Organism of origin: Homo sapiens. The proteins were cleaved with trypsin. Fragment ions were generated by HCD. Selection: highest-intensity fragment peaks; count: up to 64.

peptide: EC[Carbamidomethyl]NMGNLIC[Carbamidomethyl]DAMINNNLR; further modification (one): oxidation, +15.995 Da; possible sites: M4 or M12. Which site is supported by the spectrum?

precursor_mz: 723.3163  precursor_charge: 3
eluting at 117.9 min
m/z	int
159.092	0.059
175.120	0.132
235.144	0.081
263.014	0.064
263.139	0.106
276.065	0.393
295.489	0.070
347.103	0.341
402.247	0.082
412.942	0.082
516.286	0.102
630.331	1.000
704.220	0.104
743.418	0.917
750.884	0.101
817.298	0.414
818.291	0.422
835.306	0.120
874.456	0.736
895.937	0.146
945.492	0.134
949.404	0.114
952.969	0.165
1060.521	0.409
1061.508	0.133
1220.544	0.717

Site assignment: M4 (EC[Carbamidomethyl]NM[Oxidation]GNLIC[Carbamidomethyl]DAMINNNLR). The observation of y7 at 874.456, y9 at 1060.521 and y10 at 1220.544 is consistent with M4 and inconsistent with M12.

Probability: 99%
Assigned peaks:
y1: 175.120
int. C[Carbamidomethyl]D: 276.065
int. C[Carbamidomethyl]DA: 347.103
y3: 402.247
y4: 516.286
y5: 630.331
b6-H2O: 704.220
y6: 743.418
b7-H2O: 817.298
b7: 835.306
y7: 874.456
y8: 945.492
y9: 1060.521
y10: 1220.544